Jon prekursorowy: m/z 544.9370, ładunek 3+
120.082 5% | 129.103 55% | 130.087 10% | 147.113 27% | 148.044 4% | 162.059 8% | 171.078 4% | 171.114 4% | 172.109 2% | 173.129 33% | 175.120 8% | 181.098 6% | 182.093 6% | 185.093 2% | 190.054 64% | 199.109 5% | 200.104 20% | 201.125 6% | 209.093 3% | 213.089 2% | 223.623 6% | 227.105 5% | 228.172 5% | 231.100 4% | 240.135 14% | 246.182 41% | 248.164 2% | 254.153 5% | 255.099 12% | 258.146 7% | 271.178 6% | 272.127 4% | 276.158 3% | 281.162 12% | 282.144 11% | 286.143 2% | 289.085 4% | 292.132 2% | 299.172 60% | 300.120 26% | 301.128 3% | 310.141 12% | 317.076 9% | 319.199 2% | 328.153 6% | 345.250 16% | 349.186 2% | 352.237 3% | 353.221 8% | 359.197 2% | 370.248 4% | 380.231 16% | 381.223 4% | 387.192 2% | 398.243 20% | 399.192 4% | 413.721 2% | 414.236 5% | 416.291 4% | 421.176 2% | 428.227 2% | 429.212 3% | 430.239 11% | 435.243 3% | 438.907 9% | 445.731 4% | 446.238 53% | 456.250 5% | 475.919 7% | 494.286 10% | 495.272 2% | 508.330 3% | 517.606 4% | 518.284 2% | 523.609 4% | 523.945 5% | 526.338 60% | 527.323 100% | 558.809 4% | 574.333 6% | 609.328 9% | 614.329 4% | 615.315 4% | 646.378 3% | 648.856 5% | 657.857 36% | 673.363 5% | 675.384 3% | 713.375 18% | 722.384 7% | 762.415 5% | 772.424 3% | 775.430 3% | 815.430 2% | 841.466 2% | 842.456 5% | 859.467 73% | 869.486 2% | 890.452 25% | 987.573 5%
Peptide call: [+42.0106]-M[+15.9949]EPTEKPSTKPSSR
ID confidence: 0.99
Modifications: acetylation on the N-terminus and oxidation on M1; Theoretical neutral mass: 1631.7825 Da; Precursor mass error: +4.1 ppm; Backbone bonds with an ion: 12 of 13; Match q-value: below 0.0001; Order not shown by the fragments: none
Labelled peaks:
a1+ 162.059
y1+ 175.120
b1+ 190.054
y4++ 223.623
b2-CH4SO+ 255.099
int. PSS 272.127
int. PST 286.143
int. EPT-H2O 310.141
int. EPT 328.153
y3+ 349.186
int. TEK 359.197
int. KPST 414.236
y4-H2O+ 428.227
y4-NH3+ 429.212
y8++ 430.239
y12+++ 438.907
y4+ 446.238
int. PTEK 456.250
y9++ 494.286
precursor-CH4SO+++ 523.609
precursor-CH4SO+++ isotope 523.945
y10++ 558.809
y5+ 574.333
y11++ 609.328
y12-H2O++ 648.856
y12++ 657.857
y6+ 675.384
y13-H2O++ 713.375
y13++ 722.384
y7+ 762.415
y8-H2O+ 841.466
y8+ 859.467
y9+ 987.573

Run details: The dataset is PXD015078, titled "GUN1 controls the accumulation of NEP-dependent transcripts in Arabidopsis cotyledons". This one is from Arabidopsis thaliana. Experimental condition: strain: Col-0; genotype: wild type; material: seedlings (cotyledons); treatment: none (no lincomycin); time: 6 days after sowing; extract: soluble protein fraction. Proteolytic enzyme: trypsin. What were the spectra measured on? Q Exactive.